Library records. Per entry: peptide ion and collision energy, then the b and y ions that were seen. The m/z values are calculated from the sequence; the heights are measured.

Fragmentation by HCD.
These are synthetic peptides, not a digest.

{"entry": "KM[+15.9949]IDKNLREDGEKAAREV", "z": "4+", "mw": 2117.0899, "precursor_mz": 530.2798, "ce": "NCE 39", "peak_list": [[118.086, 4, "y1"], [195.114, 10, "b3++"], [276.138, 4, "b2"], [337.203, 10, "y6++"], [403.230, 5, "y3"], [430.235, 12, "y8++"], [458.244, 1, "y12+++"], [474.267, 42, "y4"], [487.749, 2, "y9++"], [504.249, 3, "b4"], [538.957, 10, "y14+++"], [545.304, 100, "y5"], [548.951, 1, "b14+++"], [552.270, 1, "y10++"], [577.299, 9, "y15+++"], [614.994, 8, "y16+++"], [630.321, 10, "y11++"], [658.835, 3, "b11++"], [664.006, 7, "y17+++"], [673.399, 14, "y6"], [686.863, 4, "y12++"], [723.356, 9, "b12++"], [743.884, 14, "y13++"], [807.932, 12, "y14++"], [859.463, 7, "y8"], [865.445, 23, "y15++"], [921.987, 1, "y16++"]]}

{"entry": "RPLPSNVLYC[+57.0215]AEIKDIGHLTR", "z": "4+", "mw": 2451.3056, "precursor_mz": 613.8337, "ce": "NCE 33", "peak_list": [[175.119, 10, "y1"], [232.653, 2, "b4++"], [254.161, 11, "b2"], [263.658, 7, "y4++"], [276.167, 6, "y2"], [292.169, 3, "y5++"], [333.190, 8, "b6++"], [348.711, 7, "y6++"], [367.245, 17, "b3"], [382.724, 13, "b7++"], [389.251, 10, "y3"], [406.225, 2, "y7++"], [418.238, 1, "y11+++"], [439.266, 2, "b8++"], [470.272, 10, "y8++"], [471.582, 7, "y12+++"], [520.798, 4, "b9++"], [525.936, 8, "y13+++"], [526.814, 10, "y9++"], [551.330, 11, "b5"], [563.631, 3, "y14+++"], [583.331, 25, "y5"], [586.307, 1, "b15+++"], [591.336, 8, "y10++"], [626.854, 35, "y11++"], [665.373, 100, "b6"], [696.415, 25, "y6"], [706.869, 64, "y12++"], [757.395, 3, "b13++"], [764.441, 65, "b7"], [788.401, 87, "y13++"], [811.442, 29, "y7"], [844.943, 38, "y14++"], [877.525, 30, "b8"], [878.956, 3, "b15++"], [894.477, 5, "y15++"], [939.537, 29, "y8"], [951.499, 2, "y16++"], [1040.589, 8, "b9"], [1052.621, 13, "y9"], [1181.664, 7, "y10"], [1252.701, 8, "y11"], [1412.731, 2, "y12"]]}

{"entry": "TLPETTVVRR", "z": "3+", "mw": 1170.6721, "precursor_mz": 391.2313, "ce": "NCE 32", "peak_list": [[175.119, 43, "y1"], [215.139, 9, "b2"], [315.706, 5, "y5++"], [366.230, 34, "y6++"], [430.288, 4, "y3"], [430.751, 45, "y7++"], [479.277, 100, "y8++"], [529.357, 5, "y4"], [630.405, 6, "y5"], [731.452, 8, "y6"], [860.495, 5, "y7"]]}

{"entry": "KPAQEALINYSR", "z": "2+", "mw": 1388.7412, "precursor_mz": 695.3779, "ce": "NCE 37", "peak_list": [[175.119, 21, "y1"], [226.155, 20, "b2"], [262.151, 27, "y2"], [297.192, 8, "b3"], [425.214, 15, "y3"], [539.257, 29, "y4"], [631.330, 9, "y11++"], [652.341, 34, "y5"], [738.414, 8, "b7"], [765.425, 32, "y6"], [836.462, 70, "y7"], [851.499, 4, "b8"], [965.505, 66, "y8"], [1093.564, 66, "y9"], [1164.601, 96, "y10"], [1261.654, 100, "y11"]]}

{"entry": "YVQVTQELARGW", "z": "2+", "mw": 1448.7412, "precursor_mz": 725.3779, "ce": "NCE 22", "peak_list": [[205.097, 13, "y1"], [262.119, 24, "y2"], [263.139, 42, "b2"], [391.198, 100, "b3"], [418.220, 36, "y3"], [430.225, 2, "y7++"], [480.749, 4, "y8++"], [489.257, 37, "y4"], [490.266, 35, "b4"], [530.283, 1, "y9++"], [591.314, 16, "b5"], [594.312, 89, "y10++"], [594.822, 41, "b10++"], [602.341, 26, "y5"], [623.333, 19, "b11++"], [643.846, 9, "y11++"], [719.372, 6, "b6"], [731.383, 32, "y6"], [848.415, 9, "b7"], [859.442, 38, "y7"], [960.490, 100, "y8"], [961.499, 10, "b8"], [1032.536, 8, "b9"], [1059.558, 58, "y9"], [1187.617, 45, "y10"], [1188.637, 15, "b10"], [1245.659, 9, "b11"], [1286.685, 2, "y11"]]}

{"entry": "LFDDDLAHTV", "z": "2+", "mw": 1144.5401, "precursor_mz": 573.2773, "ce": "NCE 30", "peak_list": [[110.071, 13, "imm(H)"], [118.086, 15, "y1"], [219.134, 7, "y2"], [261.160, 45, "b2"], [356.193, 47, "y3"], [376.187, 11, "b3"], [427.230, 19, "y4"], [491.214, 3, "b4"], [516.735, 6, "y9++"], [540.314, 12, "y5"], [606.241, 3, "b5"], [655.341, 12, "y6"], [770.368, 23, "y7"], [885.395, 100, "y8"], [1032.463, 35, "y9"]]}

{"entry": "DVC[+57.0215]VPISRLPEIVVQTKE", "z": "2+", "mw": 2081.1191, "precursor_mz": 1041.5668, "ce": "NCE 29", "peak_list": [[215.103, 11, "b2"], [276.155, 56, "y2"], [375.133, 100, "b3"], [377.203, 44, "y3"], [474.202, 22, "b4"], [505.262, 33, "y4"], [604.330, 44, "y5"], [633.829, 11, "b11++"], [690.371, 33, "b12++"], [703.398, 11, "y6"], [739.905, 22, "b13++"], [804.970, 44, "y14++"], [903.993, 22, "b16++"], [934.519, 22, "y16++"], [984.053, 33, "y17++"], [1040.556, 22, "b9"], [1042.578, 22, "y9"], [1266.651, 11, "b11"], [1379.735, 22, "b12"], [1478.804, 22, "b13"]]}

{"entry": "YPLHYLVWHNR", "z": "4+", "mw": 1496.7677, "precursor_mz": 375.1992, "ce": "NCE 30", "peak_list": [[175.119, 29, "y1"], [213.614, 23, "y3++"], [256.137, 2, "b4++"], [289.162, 42, "y2"], [306.654, 24, "y4++"], [356.188, 14, "y5++"], [375.530, 38, "y8+++"], [412.730, 8, "y6++"], [413.224, 10, "y9+++"], [426.221, 100, "y3"], [445.575, 9, "y10+++"], [494.262, 14, "y7++"], [511.266, 27, "b4"], [562.791, 36, "y8++"], [612.300, 98, "y4"], [711.369, 55, "y5"], [824.453, 47, "y6"], [987.516, 42, "y7"]]}

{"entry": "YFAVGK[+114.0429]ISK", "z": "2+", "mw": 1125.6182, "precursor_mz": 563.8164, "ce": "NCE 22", "peak_list": [[147.113, 5, "y1"], [234.145, 6, "y2"], [311.139, 46, "b2"], [347.229, 2, "y3"], [382.176, 32, "b3"], [408.751, 7, "y7++"], [481.245, 11, "b4"], [482.285, 8, "y8++"], [589.367, 3, "y4"], [646.388, 43, "y5"], [745.457, 28, "y6"], [780.404, 3, "b6"], [816.494, 100, "y7"], [893.488, 5, "b7"], [963.562, 11, "y8"], [980.520, 4, "b8"]]}